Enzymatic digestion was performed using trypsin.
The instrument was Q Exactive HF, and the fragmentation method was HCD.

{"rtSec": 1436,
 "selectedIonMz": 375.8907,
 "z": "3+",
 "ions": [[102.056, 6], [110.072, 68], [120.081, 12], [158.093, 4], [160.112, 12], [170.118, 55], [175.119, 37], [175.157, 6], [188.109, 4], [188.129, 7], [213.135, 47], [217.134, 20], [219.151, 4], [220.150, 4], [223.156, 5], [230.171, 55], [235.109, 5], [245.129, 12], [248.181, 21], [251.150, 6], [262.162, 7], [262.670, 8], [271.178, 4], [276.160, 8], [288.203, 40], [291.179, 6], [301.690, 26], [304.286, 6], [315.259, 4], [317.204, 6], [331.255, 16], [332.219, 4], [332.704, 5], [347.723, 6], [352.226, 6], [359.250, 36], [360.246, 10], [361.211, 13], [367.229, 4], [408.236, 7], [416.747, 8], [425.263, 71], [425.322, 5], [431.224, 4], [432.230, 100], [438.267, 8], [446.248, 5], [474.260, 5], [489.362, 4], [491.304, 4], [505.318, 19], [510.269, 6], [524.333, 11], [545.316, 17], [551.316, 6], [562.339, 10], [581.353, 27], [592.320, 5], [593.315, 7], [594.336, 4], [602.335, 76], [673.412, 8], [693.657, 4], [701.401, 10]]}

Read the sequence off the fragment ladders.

The precursor m/z of 375.8907 at charge 3+ translates to a neutral mass of 1124.650 Da.

y ladder, read from the C-terminal end, beginning with water plus a proton (19.018):
y1 175.119: +156.101 = R
y2 288.203: +113.084 = L/I
y3 425.263: +137.060 = H
y4 524.333: +99.070 = V
y5 581.353: +57.020 = G
Spacing between the final y ion and MH+: 544.30 = a gap that may be E + W, after taking off the terminal +229.16 (this step gives no order)

From a start of one proton (1.007), the b ions read from the N-terminal end:
b1 317.204: +316.197 = S with the terminal +229.16
b2 432.230: +115.026 = D
b3 545.316: +113.086 = L/I
b4 602.335: +57.019 = G
b5 701.401: +99.066 = V
Beyond the last b ion, up to the whole peptide (MH+, less water): 406.25 = an open gap

Match = [TMT6plex]-SDLGVHLR, mass (calc.) = 1124.650 Da. Telling L from I takes more than these masses.

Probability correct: 0.99
Assignments: 432.230 -> b2, 602.335 -> b4, 425.263 -> y3, 110.072 -> imm(H), 230.171 -> tag ion, 213.135 -> y3 2+, 288.203 -> y2, 175.119 -> y1, 581.353 -> y5, 545.316 -> b3, 524.333 -> y4, 701.401 -> b5, 673.412 -> a5, 262.670 -> y4 2+, 408.236 -> y3-NH3, 291.179 -> y5 2+, 347.723 -> y6 2+, 317.204 -> b1, 251.150 -> HL internal, 223.156 -> HL-CO internal, 158.093 -> y1-NH3, 271.178 -> y2-NH3